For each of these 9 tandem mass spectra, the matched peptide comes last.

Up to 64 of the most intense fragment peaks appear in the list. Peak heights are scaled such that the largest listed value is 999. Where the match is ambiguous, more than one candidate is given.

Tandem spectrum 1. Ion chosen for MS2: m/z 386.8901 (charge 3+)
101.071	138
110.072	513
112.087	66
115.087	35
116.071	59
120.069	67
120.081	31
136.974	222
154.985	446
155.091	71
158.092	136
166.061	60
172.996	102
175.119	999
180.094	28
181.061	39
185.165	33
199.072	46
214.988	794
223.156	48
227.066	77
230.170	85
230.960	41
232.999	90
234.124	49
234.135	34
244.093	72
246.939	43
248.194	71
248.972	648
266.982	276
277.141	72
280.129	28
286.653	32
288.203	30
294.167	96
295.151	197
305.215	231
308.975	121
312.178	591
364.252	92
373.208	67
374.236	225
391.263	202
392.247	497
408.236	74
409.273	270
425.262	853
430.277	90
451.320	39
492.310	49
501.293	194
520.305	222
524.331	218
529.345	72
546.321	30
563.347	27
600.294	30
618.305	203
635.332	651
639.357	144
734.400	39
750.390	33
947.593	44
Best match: [TMTpro]-SQDVLHR [99%]
Backbone bonds with an ion: 6 of 6
Peak assignments:
imm Q 101.071
imm H 110.072
imm R-NH3 112.087
y1-NH3 158.092
y1 175.119
internal QD 244.093
y2-H2O 294.167
y2-NH3 295.151
tag ion 305.215
y2 312.178
a1 364.252
b1 392.247
y3-NH3 408.236
y3 425.262
a2 492.310
b2 520.305
y4 524.331
b3-NH3 618.305
b3 635.332
y5 639.357
b4 734.400
y6-NH3 750.390

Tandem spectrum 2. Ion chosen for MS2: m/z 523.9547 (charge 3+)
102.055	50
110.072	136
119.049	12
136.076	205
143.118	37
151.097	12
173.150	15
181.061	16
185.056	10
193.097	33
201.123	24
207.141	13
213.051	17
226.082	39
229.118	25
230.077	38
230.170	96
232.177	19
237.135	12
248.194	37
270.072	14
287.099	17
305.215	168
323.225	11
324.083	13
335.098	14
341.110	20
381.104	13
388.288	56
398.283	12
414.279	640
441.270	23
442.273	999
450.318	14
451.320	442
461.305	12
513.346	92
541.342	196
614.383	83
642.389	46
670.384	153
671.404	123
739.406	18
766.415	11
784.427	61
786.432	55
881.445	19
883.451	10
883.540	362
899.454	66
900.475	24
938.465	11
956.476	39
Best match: [TMTpro]-HVENDGYK[TMTpro] [99%]
Backbone bonds with an ion: 7 of 7
Peak assignments:
imm E 102.055
imm H 110.072
imm Y 136.076
internal VE-CO 201.123
internal VE 229.118
internal ND 230.077
internal NDG 287.099
tag ion 305.215
a1 414.279
b1 442.273
y1 451.320
a2 513.346
b2 541.342
y2 614.383
a3 642.389
b3 670.384
y3 671.404
b4-H2O 766.415
b4 784.427
y4 786.432
b5-H2O 881.445
y5-NH3 883.451
b5 899.454
y5 900.475
b6-H2O 938.465
b6 956.476

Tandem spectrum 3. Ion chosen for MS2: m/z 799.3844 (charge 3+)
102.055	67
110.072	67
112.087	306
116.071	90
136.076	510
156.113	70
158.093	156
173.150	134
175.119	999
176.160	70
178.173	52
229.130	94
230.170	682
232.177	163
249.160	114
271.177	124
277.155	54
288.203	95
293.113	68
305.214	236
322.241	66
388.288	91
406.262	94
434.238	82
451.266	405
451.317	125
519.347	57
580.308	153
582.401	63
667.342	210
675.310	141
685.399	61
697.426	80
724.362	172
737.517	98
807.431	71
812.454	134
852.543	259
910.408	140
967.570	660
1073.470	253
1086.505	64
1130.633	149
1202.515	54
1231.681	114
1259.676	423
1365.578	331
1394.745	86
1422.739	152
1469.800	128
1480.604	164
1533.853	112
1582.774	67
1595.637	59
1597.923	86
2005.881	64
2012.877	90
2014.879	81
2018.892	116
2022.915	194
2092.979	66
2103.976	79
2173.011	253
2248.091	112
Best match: [TMTpro]-K[TMTpro]DDYEYC[Carbamidomethyl]M[Oxidation]SEYLR [99%]
Backbone bonds with an ion: 12 of 12
Peak assignments:
imm E 102.055
imm R-NH3 112.087
imm Y 136.076
y1-NH3 158.093
y1 175.119
internal YL-CO 249.160
y2-NH3 271.177
internal YL 277.155
y2 288.203
internal YE 293.113
tag ion 305.214
y3-NH3 434.238
y3 451.266
y4 580.308
y5 667.342
b1 737.517
b2 852.543
y7-CH4SO 910.408
b3 967.570
y8-CH4SO 1073.470
b4 1130.633
y9-CH4SO 1202.515
a5 1231.681
b5 1259.676
y10-CH4SO 1365.578
a6 1394.745
b6 1422.739
y11-CH4SO 1480.604
b7 1582.774
y12-CH4SO 1595.637

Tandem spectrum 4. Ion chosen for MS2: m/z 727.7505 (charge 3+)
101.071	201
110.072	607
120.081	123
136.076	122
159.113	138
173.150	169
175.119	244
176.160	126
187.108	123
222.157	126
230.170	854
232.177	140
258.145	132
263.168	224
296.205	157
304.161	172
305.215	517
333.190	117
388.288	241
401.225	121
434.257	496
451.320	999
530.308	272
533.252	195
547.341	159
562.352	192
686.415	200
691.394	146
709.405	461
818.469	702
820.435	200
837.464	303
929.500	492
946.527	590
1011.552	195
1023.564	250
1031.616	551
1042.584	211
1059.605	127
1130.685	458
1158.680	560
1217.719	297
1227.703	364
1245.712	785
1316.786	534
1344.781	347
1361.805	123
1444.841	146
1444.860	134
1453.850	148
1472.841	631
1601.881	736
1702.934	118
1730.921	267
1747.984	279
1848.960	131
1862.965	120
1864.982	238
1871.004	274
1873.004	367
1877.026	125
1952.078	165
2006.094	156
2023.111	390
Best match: [TMTpro]-ELRDQIVSVQEEK[TMTpro] [99%]
Backbone bonds with an ion: 11 of 12
Peak assignments:
imm Q 101.071
internal VS-CO 159.113
internal VS 187.108
tag ion 305.215
b4-NH3^2 401.225
b1 434.257
y1 451.320
b6^2 530.308
b2 547.341
y2-H2O 562.352
b3-NH3 686.415
y3-H2O 691.394
y3 709.405
b4 818.469
y4-NH3 820.435
y4 837.464
b5-NH3 929.500
b5 946.527
y6 1023.564
a6 1031.616
b6-NH3 1042.584
b6 1059.605
a7 1130.685
b7 1158.680
a8 1217.719
b8-H2O 1227.703
b8 1245.712
a9 1316.786
b9 1344.781
a10 1444.841
b10 1472.841
b11 1601.881
a12 1702.934
b12 1730.921
y12 1747.984

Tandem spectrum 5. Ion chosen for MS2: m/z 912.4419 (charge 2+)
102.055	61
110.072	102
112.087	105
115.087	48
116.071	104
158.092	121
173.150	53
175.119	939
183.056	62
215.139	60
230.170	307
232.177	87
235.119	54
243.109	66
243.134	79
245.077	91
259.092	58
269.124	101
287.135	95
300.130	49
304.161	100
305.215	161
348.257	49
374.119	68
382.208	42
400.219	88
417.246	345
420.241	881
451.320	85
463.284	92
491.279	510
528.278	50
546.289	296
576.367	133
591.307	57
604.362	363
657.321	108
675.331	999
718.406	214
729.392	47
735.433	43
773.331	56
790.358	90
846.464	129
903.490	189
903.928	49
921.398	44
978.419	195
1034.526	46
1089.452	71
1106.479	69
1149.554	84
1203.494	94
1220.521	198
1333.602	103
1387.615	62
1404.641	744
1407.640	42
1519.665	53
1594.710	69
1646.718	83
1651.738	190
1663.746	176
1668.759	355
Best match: [TMTpro]-DAINQGMDEELER [99%]
Backbone bonds with an ion: 12 of 12
Peak assignments:
imm E 102.055
imm R-NH3 112.087
y1-NH3 158.092
y1 175.119
internal EL-CO 215.139
internal NQ 243.109
internal EL 243.134
internal DE 245.077
internal EE 259.092
y2-NH3 287.135
internal NQG 300.130
y2 304.161
tag ion 305.215
internal DEE 374.119
y3-NH3 400.219
y3 417.246
b1 420.241
a2 463.284
b2 491.279
y4-H2O 528.278
y4 546.289
a3 576.367
b3 604.362
y5-H2O 657.321
y5 675.331
b4 718.406
y6-NH3 773.331
y6 790.358
b5 846.464
b6 903.490
precursor-NH3^2 903.928
y7 921.398
y8 978.419
b7 1034.526
y9-NH3 1089.452
y9 1106.479
b8 1149.554
y10-NH3 1203.494
y10 1220.521
y11 1333.602
y12-NH3 1387.615
y12 1404.641
b10 1407.640

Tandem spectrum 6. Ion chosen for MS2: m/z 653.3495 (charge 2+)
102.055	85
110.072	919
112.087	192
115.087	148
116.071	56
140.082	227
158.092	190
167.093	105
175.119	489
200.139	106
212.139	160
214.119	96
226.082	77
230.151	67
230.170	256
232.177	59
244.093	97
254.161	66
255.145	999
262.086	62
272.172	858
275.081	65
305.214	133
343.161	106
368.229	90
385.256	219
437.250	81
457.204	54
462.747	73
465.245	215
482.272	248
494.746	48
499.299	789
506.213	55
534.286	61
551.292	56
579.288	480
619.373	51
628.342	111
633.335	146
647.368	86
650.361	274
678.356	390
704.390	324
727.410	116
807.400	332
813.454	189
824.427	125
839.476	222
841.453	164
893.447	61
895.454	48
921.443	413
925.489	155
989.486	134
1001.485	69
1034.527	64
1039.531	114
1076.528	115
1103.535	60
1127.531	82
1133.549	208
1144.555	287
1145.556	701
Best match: [TMTpro]-C[Carbamidomethyl]NVENLPR [99%]
Backbone bonds with an ion: 7 of 7
Peak assignments:
imm E 102.055
imm R-NH3 112.087
y1-NH3 158.092
y1 175.119
internal NV 214.119
internal EN-H2O 226.082
internal EN 244.093
y2-H2O 254.161
y2-NH3 255.145
y2 272.172
tag ion 305.214
internal NVE 343.161
y3-NH3 368.229
y3 385.256
a1 437.250
internal NVEN 457.204
b1 465.245
y4-NH3 482.272
y4 499.299
a2 551.292
b2 579.288
y5 628.342
a3 650.361
b3 678.356
y6 727.410
b4 807.400
y7-NH3 824.427
y7 841.453
a5 893.447
b5 921.443
b6 1034.527

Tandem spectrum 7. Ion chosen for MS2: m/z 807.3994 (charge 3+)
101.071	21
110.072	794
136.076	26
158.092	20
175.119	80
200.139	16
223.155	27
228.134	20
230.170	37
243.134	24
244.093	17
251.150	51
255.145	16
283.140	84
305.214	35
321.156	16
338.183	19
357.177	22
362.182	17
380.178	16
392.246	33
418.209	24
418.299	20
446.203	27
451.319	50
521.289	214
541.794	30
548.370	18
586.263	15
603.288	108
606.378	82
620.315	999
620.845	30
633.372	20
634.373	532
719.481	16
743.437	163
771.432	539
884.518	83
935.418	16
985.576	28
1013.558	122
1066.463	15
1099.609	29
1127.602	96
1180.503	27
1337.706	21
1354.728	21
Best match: [TMTpro]-SELHIENLNMEADPGQYR [99%]
Backbone bonds with an ion: 13 of 17
Peak assignments:
imm Q 101.071
imm H 110.072
imm Y 136.076
y1-NH3 158.092
y1 175.119
internal NL-CO 200.139
internal LH-CO 223.155
internal NL 228.134
internal EL 243.134
internal EN 244.093
internal LH 251.150
internal PGQ 283.140
tag ion 305.214
y2-NH3 321.156
y2 338.183
internal IEN 357.177
b1 392.246
internal PGQY 446.203
b2 521.289
y5-NH3 603.288
a3 606.378
y5 620.315
b8^2 620.845
b3 634.373
a4 743.437
b4 771.432
b5 884.518
y8 935.418
b6 1013.558
y9 1066.463
a7 1099.609
b7 1127.602
y10 1180.503
b9-NH3 1337.706
b9 1354.728

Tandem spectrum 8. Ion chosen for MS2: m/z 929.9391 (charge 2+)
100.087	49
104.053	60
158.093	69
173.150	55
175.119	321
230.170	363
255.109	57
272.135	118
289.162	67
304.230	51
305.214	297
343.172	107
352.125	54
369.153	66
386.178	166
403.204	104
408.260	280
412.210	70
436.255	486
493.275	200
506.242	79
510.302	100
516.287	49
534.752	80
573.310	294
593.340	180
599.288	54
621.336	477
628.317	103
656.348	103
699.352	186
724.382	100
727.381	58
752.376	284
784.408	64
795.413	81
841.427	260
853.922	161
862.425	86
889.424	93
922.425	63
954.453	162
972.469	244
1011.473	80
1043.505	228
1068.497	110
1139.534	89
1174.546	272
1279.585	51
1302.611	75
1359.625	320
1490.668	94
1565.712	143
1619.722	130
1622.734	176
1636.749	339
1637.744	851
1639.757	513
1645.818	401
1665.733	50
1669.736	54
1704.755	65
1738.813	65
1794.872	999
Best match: [TMTpro]-MGQMAMGGAM[Oxidation]GINNR [99%]
Backbone bonds with an ion: 13 of 14
Peak assignments:
imm M 104.053
y1-NH3 158.093
y1 175.119
y2-NH3 272.135
y2 289.162
tag ion 305.214
y3-NH3 386.178
y3 403.204
a1 408.260
b1 436.255
b2 493.275
y4 516.287
y5 573.310
a3 593.340
b3 621.336
y6-CH4SO 656.348
a4 724.382
y7-CH4SO 727.381
b4 752.376
y8-CH4SO 784.408
y9-CH4SO 841.427
b6 954.453
y10-CH4SO 972.469
b7 1011.473
y11-CH4SO 1043.505
b8 1068.497
b9 1139.534
y12-CH4SO 1174.546
b11-CH4SO 1279.585
y13-CH4SO 1302.611
y14-CH4SO 1359.625

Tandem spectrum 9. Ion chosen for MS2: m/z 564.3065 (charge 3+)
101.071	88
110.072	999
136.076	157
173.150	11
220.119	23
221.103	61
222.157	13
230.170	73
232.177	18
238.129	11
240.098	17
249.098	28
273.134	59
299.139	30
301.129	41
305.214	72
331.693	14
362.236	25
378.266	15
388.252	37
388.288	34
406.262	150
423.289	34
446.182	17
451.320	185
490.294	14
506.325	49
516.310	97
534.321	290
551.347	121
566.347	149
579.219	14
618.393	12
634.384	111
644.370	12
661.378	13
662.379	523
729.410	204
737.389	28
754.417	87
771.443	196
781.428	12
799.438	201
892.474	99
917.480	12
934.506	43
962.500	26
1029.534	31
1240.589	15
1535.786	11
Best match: [TMTpro]-TQQHYYDK[TMTpro] [99%]
Backbone bonds with an ion: 7 of 7
Peak assignments:
imm Q 101.071
imm H 110.072
imm Y 136.076
internal HY-CO 273.134
internal HY 301.129
tag ion 305.214
a1 378.266
b1 406.262
y1 451.320
a2 506.325
b2-H2O 516.310
b2 534.321
y2 566.347
internal HYYD 579.219
a3 634.384
b3-H2O 644.370
b3 662.379
y3 729.410
a4 771.443
b4-H2O 781.428
b4 799.438
y4 892.474
a5 934.506
b5 962.500
y5 1029.534
b7 1240.589

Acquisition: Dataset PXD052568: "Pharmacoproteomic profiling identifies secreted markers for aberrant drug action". The origin of the sample is Homo sapiens. The enzyme used for digestion was trypsin.